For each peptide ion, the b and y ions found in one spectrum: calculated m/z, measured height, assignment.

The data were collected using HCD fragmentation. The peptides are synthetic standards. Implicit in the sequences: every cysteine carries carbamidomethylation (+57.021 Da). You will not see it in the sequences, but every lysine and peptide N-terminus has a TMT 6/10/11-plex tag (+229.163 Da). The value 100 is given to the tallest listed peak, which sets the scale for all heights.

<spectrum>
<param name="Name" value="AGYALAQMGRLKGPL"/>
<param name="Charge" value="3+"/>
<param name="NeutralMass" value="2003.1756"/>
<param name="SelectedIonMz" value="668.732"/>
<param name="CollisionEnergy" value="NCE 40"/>
<mz_values>132.102 229.155 286.176 301.207 358.229 485.324 521.292 550.844 592.329 614.873 624.840 643.434 650.392 681.382 705.413 706.934 742.453 756.518 776.450 823.984 852.495 860.011 888.521 904.509 969.641 1035.549 1092.571 1100.681 1228.740 1299.777 1412.861 1483.898</mz_values>
<intensity_values>3 23 10 39 30 5 48 3 100 3 13 30 10 2 60 5 9 16 35 4 14 2 12 16 7 3 2 8 7 13 5 4</intensity_values>
<ann>"y1" "y2" "y3" "b1" "b2" "y7^2" "b3" "y8^2" "b4" "y9^2" "b10^2" "y4" "y10^2" "b11^2" "b5" "y11^2" "y12^2" "y5" "b6" "y13^2" "y14^2" "b12^2" "b13^2" "b7" "y7" "b8" "b9" "y8" "y9" "y10" "y11" "y12"</ann>
</spectrum>

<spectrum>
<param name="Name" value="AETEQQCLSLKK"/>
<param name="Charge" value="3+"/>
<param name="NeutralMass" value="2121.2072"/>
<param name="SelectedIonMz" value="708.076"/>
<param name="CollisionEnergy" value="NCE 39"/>
<mz_values>301.207 367.270 376.276 423.812 430.250 467.328 523.871 531.298 603.886 660.340 667.915 731.944 733.534 788.399 796.466 846.618 846.990 873.977 911.511 916.457 933.650 1046.734 1076.488 1189.572 1206.764 1276.604 1334.823</mz_values>
<intensity_values>55 15 100 16 67 43 14 41 22 89 24 18 36 67 10 22 21 20 13 42 54 15 19 13 20 10 7</intensity_values>
<ann>"b1" "y2^2" "y1" "y3^2" "b2" "y4^2" "y5^2" "b3" "y6^2" "b4" "y7^2" "y8^2" "y2" "b5" "y9^2" "y3" "y10^2" "b11^2" "y11^2" "b6" "y4" "y5" "b7" "b8" "y6" "b9" "y7"</ann>
</spectrum>

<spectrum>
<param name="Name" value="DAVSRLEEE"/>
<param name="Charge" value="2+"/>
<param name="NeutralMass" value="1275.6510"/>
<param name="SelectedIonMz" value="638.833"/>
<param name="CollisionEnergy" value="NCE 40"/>
<mz_values>148.060 277.103 345.197 379.722 416.234 436.264 500.785 515.303 565.306 602.335 675.331 762.363 861.431 932.468</mz_values>
<intensity_values>44 7 78 56 63 7 37 100 41 30 7 15 15 100</intensity_values>
<ann>"y1" "y2" "b1" "b5^2" "b2" "b6^2" "b7^2" "b3" "b8^2" "b4" "y5" "y6" "y7" "y8"</ann>
</spectrum>

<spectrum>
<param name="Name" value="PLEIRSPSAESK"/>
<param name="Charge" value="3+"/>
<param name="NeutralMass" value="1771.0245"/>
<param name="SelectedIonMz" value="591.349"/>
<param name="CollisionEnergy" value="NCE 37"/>
<mz_values>327.223 376.276 419.771 424.240 440.307 463.308 467.756 545.806 555.329 569.350 592.350 602.348 655.369 663.387 666.870 682.434 698.885 723.412 750.419 847.472 934.504</mz_values>
<intensity_values>3 65 43 8 21 58 5 6 10 97 100 98 17 29 9 20 8 17 30 55 32</intensity_values>
<ann>"b1" "y1" "b5^2" "y6^2" "b2" "y2" "y7^2" "y8^2" "b8^2" "b3" "y3" "y9^2" "b10^2" "y4" "y10^2" "b4" "b11^2" "y11^2" "y5" "y6" "y7"</ann>
</spectrum>